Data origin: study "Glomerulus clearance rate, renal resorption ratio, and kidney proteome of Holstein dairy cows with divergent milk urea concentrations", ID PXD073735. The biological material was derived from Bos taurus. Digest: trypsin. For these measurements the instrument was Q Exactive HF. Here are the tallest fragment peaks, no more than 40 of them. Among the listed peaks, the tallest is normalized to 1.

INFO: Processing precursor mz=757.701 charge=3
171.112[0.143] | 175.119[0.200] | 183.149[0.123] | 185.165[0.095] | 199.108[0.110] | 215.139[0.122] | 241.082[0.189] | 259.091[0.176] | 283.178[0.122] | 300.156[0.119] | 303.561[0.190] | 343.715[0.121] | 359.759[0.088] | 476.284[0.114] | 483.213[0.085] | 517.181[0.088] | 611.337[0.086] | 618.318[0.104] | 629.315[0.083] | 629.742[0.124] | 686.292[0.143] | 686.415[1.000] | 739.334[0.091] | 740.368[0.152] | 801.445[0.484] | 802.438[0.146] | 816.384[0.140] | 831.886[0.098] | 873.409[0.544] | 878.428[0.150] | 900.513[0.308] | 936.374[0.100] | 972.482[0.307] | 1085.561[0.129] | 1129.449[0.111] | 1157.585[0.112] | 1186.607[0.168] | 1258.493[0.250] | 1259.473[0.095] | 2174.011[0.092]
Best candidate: PKEEEEEEEELVDPLTTVR
Est. probability: 90%
Other candidates: none found
Monoisotopic mass: 2270.0802 Da
Backbone bonds with an ion: 8 of 18
Precursor neutral mass: 2270.081 Da
Order not fixed by the main ion series: K2-E9, P14-L15, T16-V18
Peak assignments:
175.12 y1
476.28 y4
686.42 y6
343.72 y6++
801.45 y7
900.51 y8
2174.01 y18
1129.45 b9
1258.49 b10
629.74 b10++
686.29 b11++
215.14 internal LT
241.08 internal EE-H2O
259.09 internal EE